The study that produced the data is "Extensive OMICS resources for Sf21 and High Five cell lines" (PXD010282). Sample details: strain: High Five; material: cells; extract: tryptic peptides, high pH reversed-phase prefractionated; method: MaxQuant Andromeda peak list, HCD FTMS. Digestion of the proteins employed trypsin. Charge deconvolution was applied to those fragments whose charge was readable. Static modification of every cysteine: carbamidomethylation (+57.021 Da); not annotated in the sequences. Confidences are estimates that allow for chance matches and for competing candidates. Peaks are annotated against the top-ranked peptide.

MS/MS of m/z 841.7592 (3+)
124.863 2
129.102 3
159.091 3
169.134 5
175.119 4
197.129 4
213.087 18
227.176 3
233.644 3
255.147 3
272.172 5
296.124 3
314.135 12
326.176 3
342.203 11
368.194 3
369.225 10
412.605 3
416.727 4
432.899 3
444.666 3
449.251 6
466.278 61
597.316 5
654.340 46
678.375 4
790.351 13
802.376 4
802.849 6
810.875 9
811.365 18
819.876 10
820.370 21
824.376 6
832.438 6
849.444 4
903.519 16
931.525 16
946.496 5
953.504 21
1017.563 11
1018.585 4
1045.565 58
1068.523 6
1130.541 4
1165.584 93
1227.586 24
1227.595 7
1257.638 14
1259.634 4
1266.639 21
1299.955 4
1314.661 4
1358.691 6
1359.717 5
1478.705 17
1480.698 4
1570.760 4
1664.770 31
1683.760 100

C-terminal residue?
Arginine (R)

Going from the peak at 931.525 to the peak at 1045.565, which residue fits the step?
Subtraction gives 114.040, which matches the residue mass of asparagine (N) (114.043).

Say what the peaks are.
imm W (159.091); a2 (169.134); y1 (175.119); b2 (197.129); int. PD (213.087); y4(2+) (233.644); y2-NH3 (255.147); y2 (272.172); int. PDT-H2O (296.124); int. PDT (314.135); int. PGVN (368.194); y3 (369.225); b8(2+) (416.727); y4-NH3 (449.251); y4 (466.278); y5 (597.316); y6 (654.340); b6 (678.375); b8 (832.438); a9 (903.519); b9 (931.525); y8 (953.504); a10 (1017.563); b10 (1045.565); y9 (1068.523); y10 (1165.584); b12 (1257.638); y11 (1266.639); b13 (1358.691); y13 (1478.705); b15 (1570.760)

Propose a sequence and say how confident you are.
1. VPPRPMPGVNPDTPDLWGMPPPR, near certain

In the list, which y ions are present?
y1, y2, y3, y4, y5, y6, y8, y9, y10, y11 and y13.

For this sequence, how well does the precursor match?
The deviation from the calculated m/z of 841.7594 is -0.2 ppm.